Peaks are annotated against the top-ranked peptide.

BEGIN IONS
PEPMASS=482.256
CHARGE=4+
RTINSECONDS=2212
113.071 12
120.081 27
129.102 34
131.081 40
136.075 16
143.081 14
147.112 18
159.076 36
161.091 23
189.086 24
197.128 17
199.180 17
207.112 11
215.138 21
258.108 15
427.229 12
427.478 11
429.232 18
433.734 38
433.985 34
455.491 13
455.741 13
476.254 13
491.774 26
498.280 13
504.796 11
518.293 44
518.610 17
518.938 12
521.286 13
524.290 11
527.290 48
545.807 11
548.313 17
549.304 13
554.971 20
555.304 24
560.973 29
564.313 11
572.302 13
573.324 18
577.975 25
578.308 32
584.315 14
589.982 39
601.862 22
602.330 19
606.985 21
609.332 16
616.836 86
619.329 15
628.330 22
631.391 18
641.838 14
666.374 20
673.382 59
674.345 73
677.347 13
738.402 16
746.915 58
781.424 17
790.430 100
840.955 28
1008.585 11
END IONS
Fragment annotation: 120.081 [immonium F], 131.081 [a2], 136.075 [immonium Y], 159.076 [b2], 161.091 [int. ST-CO], 189.086 [int. ST], 498.280 [y12+++], 504.796 [y8++], 527.290 [y13+++], 560.973 [y14+++], 564.313 [y9-H2O++], 573.324 [y9++], 589.982 [y15+++], 616.836 [y10++], 631.391 [y5], 673.382 [y11++], 738.402 [y12-NH3++], 746.915 [y12++], 781.424 [y13-H2O++], 790.430 [y13++], 840.955 [y14++], 1008.585 [y8]
Assignment: ASSTSFLSHTYLINKTR (firm)
Formula: C85H136N24O27 | Monoisotopic mass: 1925.0007 Da | Backbone bonds with an ion: 9 of 16

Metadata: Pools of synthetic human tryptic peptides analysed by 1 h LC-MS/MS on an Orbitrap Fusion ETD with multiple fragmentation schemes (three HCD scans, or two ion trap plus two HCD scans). Sample conditions: run type: standard. Which fragmentation method? HCD. These are synthetic peptides, not a digest.